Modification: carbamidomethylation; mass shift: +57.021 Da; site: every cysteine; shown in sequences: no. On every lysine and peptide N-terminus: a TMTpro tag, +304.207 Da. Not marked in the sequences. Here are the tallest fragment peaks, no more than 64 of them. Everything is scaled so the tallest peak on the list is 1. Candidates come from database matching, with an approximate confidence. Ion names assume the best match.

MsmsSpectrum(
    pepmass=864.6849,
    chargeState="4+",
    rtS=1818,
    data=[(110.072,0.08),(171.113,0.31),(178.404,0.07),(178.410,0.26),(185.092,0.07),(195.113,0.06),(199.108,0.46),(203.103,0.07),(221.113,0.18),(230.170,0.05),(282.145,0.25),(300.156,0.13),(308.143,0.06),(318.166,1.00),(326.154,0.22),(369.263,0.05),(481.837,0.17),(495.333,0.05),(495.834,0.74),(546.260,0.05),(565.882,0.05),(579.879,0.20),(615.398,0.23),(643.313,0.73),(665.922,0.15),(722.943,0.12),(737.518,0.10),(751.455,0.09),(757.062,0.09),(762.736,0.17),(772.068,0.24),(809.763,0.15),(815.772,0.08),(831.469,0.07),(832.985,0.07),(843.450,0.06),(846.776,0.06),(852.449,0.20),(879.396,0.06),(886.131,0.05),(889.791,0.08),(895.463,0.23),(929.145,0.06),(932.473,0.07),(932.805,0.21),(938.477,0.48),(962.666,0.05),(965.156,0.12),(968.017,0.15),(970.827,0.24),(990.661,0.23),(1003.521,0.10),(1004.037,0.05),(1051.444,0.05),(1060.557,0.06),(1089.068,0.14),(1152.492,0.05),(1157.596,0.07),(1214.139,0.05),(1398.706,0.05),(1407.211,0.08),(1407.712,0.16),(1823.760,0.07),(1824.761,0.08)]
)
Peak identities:
ion	m/z
y2+	221.113
y3+	318.166
y5+	546.260
y6+	643.313
b1+	737.518
b1++	369.263
b4+	990.661
b4++	495.834
b6++	579.879
b7++	615.398
b8++	665.922
b9++	722.943
b10++	751.455
b11++	831.469
b14++	968.017
b16++	1060.557
b17++	1089.068
b18++	1157.596
b18+++	772.068
b19++	1214.139
b19+++	809.763
b20+++	852.449
b21+++	895.463
b22++	1407.211
b22+++	938.477
b23+++	970.827
y2-H2O+	203.103
y3-H2O+	300.156
b22-NH3++	1398.706
a4+	962.666
internal PT-CO	171.113
internal PP	195.113
internal PT	199.108
internal PPM	326.154
H immonium	110.072
b22++ 13C	1407.712
Match: KGPVPAATNGCTGDANGHLQEEPPMPTT
Match confidence: 0.99
Precursor error: -0.0 ppm
Bonds covered: 19 of 27
Source protein: Inositol-3-phosphate synthase 1 (ISYNA1, Q9NPH2)
Location: 531-558
Taxon: Homo sapiens

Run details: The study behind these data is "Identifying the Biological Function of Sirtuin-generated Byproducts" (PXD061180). The sample derives from Homo sapiens. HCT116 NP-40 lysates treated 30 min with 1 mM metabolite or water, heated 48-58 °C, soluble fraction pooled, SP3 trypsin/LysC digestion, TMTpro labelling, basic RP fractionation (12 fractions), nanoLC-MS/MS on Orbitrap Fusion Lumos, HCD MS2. Sample conditions: strain: HCT116; material: cell lysate; extract: soluble fraction after 48-58 °C heat gradient; multiplexed treatments: water control, O-acetyl-ADP-ribose, ADP-ribose, nicotinamide, NAD, AMP (1 mM each). enzyme=trypsin. Recorded with HCD fragmentation (instrument: Orbitrap Fusion Lumos).